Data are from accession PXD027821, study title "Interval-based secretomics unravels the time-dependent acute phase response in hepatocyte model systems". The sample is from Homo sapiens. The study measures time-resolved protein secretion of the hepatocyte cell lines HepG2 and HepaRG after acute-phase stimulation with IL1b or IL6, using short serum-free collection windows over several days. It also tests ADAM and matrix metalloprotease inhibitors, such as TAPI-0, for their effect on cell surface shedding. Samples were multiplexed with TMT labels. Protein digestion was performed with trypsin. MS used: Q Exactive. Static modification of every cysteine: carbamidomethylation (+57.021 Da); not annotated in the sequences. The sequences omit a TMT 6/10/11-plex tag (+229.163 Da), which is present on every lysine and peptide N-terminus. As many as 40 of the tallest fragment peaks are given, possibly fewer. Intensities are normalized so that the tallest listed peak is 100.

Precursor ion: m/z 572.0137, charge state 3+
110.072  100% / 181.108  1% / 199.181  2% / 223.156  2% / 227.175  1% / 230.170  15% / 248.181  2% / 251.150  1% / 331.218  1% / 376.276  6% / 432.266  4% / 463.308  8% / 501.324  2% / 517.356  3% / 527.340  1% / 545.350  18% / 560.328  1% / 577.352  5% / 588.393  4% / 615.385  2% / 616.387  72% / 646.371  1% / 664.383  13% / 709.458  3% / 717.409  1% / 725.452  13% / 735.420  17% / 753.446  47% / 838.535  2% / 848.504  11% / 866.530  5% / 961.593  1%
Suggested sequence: TTLAHIIASNSK 0.99
Modified residues: only the fixed ones | Precursor error: +0.1 ppm | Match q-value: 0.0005 | Organism: Homo sapiens | Order not shown by the fragments: none
Annotated peaks: 376.276: y1, 463.308: y2, 577.352: y3, 664.383: y4, 735.420: y5, 848.504: y6, 961.593: y7, 331.218: b1, 432.266: b2, 545.350: b3, 616.387: b4, 753.446: b5, 866.530: b6, 223.156: y2-H2O(2+), 560.328: y3-NH3, 646.371: y4-H2O, 717.409: y5-H2O, 527.340: b3-H2O, 517.356: a3, 588.393: a4, 725.452: a5, 838.535: a6, 199.181: II-CO internal, 227.175: II internal, 251.150: HI internal, 110.072: immonium H, 230.170: cleaved tag